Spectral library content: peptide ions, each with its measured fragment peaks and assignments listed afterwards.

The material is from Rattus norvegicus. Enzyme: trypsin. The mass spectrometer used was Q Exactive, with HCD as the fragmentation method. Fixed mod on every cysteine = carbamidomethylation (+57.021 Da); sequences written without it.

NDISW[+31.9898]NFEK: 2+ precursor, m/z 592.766
(147.113, 30.9) [y1],(157.134, 23.1),(159.092, 14.9) [imm(W)]
(167.046, 10.3),(173.129, 26.0),(175.119, 23.9)
(184.072, 25.1),(185.056, 15.6),(185.129, 32.6)
(187.145, 11.3),(201.124, 25.6),(202.082, 29.5) [a2]
(207.113, 11.0),(213.051, 10.0) [b2-17],(217.135, 11.3)
(228.134, 32.2),(230.077, 63.9) [b2],(248.161, 16.3)
(253.093, 20.2),(258.146, 13.0) [y2-18],(279.099, 11.1)
(284.126, 10.2),(296.124, 17.8),(338.183, 13.3)
(343.163, 13.1) [b3],(420.151, 12.3) [int(SW[+31.9898]N)],(423.226, 12.3) [y3]
(446.261, 18.2),(492.257, 25.6),(537.271, 12.3) [y4]
(547.304, 11.8),(575.318, 20.5),(660.387, 10.0)
(731.423, 34.7),(755.339, 12.9) [y5],(842.366, 100.0) [y6]
(846.450, 64.1),(955.450, 27.4) [y7],(983.506, 23.3)
(1080.472, 10.9)
Match confidence: good, 90%